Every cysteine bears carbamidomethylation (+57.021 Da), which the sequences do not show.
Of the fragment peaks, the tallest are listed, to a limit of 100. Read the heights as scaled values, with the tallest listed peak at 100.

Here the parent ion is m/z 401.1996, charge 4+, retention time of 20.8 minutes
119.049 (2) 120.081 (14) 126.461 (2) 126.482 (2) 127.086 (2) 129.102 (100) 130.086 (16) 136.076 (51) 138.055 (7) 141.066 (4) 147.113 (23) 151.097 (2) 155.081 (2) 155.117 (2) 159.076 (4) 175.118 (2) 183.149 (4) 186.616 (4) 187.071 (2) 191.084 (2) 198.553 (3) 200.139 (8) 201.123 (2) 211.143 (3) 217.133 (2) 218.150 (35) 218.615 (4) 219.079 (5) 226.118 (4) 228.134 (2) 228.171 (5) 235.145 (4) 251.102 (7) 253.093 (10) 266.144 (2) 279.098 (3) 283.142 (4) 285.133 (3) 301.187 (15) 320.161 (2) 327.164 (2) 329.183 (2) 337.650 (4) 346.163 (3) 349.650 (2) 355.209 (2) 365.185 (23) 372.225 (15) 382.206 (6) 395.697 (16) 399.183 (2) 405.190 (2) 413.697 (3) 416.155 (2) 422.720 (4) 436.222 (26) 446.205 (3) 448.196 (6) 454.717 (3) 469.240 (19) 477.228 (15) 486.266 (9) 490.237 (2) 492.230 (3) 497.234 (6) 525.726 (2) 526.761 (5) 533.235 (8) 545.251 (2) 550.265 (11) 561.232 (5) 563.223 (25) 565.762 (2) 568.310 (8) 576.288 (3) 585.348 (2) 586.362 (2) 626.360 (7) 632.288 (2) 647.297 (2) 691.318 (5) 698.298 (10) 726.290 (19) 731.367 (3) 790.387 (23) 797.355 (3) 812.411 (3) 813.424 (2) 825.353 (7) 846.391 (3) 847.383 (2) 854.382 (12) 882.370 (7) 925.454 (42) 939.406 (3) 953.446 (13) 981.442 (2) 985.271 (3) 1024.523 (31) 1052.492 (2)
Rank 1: VKYFHDYVNAM(ox)AK
Assignment confidence: firm, 99%
Could also be: none
Elemental formula: C74H108N18O20S; Calculated monoisotopic mass: 1600.7708 Da; Share of listed intensity explained: 63%; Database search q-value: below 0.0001; Protein match: beta-glucosidase (SMACR_02293, A0A8S8ZHS7); Neutral mass: 1600.769 Da
Fragment matches:
* 147.113 = y1
* 218.150 = y2
* 365.185 = y3
* 436.222 = y4
* 218.615 = y4^2
* 550.265 = y5
* 228.171 = b2
* 790.387 = b6
* 395.697 = b6^2
* 953.446 = b7
* 477.228 = b7^2
* 526.761 = b8^2
* 129.102 = y1-H2O
* 130.086 = y1-NH3
* 200.139 = y2-H2O
* 201.123 = y2-NH3
* 301.187 = y3-CH4SO
* 372.225 = y4-CH4SO
* 186.616 = y4-CH4SO^2
* 486.266 = y5-CH4SO
* 533.235 = y5-NH3
* 211.143 = b2-NH3
* 925.454 = a7
* 416.155 = int HDY
* 448.196 = int YFH
* 563.223 = int YFHD
* 576.288 = int KYFH
* 120.081 = immonium F
* 136.076 = immonium Y

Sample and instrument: Taxon: Sordaria macrospora. Sample details: strain: R19027 (wild type); genotype: wild type; genome: PRJNA391581; material: mycelium; time: 7 days; medium: BMM liquid medium; method: trypsin digestion, pH 8. The proteins had been digested by trypsin.